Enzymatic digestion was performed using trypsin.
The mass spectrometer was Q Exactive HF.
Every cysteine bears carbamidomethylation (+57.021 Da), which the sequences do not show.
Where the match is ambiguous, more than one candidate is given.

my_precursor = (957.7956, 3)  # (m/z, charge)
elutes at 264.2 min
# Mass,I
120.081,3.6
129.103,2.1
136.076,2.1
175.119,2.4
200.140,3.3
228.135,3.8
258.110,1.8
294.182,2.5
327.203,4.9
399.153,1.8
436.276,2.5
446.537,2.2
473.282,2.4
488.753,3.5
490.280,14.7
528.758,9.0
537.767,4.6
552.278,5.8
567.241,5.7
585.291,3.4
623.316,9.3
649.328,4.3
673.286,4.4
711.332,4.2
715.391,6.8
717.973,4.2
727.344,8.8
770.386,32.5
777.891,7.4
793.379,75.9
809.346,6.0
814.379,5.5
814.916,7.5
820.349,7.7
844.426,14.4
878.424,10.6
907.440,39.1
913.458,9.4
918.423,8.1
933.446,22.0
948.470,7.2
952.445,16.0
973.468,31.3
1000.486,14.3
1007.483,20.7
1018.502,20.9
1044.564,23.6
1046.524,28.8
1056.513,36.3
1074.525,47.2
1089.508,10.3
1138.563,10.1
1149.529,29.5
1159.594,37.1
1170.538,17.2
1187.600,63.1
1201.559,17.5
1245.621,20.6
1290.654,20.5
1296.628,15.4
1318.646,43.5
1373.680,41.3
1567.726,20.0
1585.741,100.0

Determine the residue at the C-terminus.
Lysine (K).

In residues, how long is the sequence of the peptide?
Its length is 25 residues.

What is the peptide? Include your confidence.
RYGLPGAEETLMQEFNQHFASGNFK
P(correct): 0.99

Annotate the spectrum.
120.081 immonium F | 129.103 y1-H2O | 136.076 immonium Y | 258.110 internal GAE | 294.182 y2 | 490.280 b4 | 528.758 b10-H2O++ | 537.767 b10++ | 552.278 y5 | 585.291 b11-H2O++ | 623.316 y6 | 715.391 b7 | 770.386 y7 | 844.426 b8 | 907.440 y8 | 973.468 b9 | 1046.524 a10 | 1056.513 b10-H2O | 1074.525 b10 | 1149.529 y10 | 1187.600 b11 | 1290.654 a12 | 1296.628 y11 | 1318.646 b12

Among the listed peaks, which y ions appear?
y2, y5, y6, y7, y8, y10 and y11.

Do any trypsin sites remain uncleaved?
The count is 1, after R1.